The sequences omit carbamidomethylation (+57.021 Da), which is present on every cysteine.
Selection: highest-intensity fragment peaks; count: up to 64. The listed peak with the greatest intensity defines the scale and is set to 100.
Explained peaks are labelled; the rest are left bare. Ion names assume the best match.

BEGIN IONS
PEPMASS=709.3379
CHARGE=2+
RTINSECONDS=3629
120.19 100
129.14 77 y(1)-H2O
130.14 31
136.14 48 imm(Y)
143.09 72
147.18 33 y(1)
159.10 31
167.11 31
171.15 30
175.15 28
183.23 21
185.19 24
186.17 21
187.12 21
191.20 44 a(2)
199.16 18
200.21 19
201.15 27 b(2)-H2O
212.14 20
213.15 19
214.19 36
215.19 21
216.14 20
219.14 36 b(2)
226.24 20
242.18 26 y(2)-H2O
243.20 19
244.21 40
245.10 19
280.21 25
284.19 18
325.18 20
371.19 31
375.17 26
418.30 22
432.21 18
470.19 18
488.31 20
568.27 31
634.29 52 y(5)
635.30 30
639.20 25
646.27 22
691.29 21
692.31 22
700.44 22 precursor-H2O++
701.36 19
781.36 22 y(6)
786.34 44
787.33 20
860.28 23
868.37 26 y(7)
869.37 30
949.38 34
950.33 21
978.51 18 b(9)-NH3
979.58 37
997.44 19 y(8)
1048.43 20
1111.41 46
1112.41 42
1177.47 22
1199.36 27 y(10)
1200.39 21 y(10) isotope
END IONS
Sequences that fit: {"FASDESFPNYIK": "99%"}
Modified residues: none
Explained intensity: 27%
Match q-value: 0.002
Protein: Dystroglycan-type cadherin-like domain-containing protein (A0A913WQ87)
Protein positions: 44-55
Species: Exaiptasia diaphana
Precursor neutral mass: 1416.661 Da
Order not shown by the fragments: F1-A2, S3-D4, P8-I11

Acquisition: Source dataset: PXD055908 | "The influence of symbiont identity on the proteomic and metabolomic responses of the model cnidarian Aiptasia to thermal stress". The analysed material came from Exaiptasia diaphana. Sample conditions: material: host tissue fraction (symbionts removed). Enzyme used for proteolysis: trypsin. Instrument and fragmentation method: Orbitrap Fusion Lumos, HCD. The fragment scans are low resolution (about ±0.5 m/z).